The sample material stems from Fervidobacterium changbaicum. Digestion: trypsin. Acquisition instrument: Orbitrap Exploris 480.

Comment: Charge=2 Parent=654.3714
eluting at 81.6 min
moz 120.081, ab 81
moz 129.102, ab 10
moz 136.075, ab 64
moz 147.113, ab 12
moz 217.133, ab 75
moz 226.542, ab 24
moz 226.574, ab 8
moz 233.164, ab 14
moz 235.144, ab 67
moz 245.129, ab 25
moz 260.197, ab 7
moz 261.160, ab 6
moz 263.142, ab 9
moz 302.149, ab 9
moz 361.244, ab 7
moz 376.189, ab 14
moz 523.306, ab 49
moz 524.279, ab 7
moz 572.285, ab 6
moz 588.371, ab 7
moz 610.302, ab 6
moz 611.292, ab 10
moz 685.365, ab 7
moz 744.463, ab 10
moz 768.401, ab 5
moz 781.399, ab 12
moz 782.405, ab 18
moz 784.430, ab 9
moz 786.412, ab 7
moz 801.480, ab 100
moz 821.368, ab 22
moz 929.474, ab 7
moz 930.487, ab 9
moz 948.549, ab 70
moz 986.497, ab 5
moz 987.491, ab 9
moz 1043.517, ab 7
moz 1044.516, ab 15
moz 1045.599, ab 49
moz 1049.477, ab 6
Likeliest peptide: YVPFGGVNLTLK 99%
Elemental formula: C63H98N14O16
Theoretical neutral mass: 1306.7285 Da
Precursor error: -0.2 ppm
Explained intensity: 66%
Cleavages seen: 8 of 11
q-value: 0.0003
Species: Fervidobacterium changbaicum
Precursor neutral mass: 1306.728 Da
Residues the ladder does not order: Y1-V2, G6-V7, N8-L9
Ion assignments:
ion	m/z
imm F	120.081
y1-H2O	129.102
imm Y	136.075
y1	147.113
a2	235.144
b2-H2O	245.129
y2	260.197
b2	263.142
int(PFG)	302.149
y3	361.244
y10²⁺	523.306
int(PFGGVN)	572.285
y5	588.371
y7	744.463
y8	801.480
y9	948.549
y10	1045.599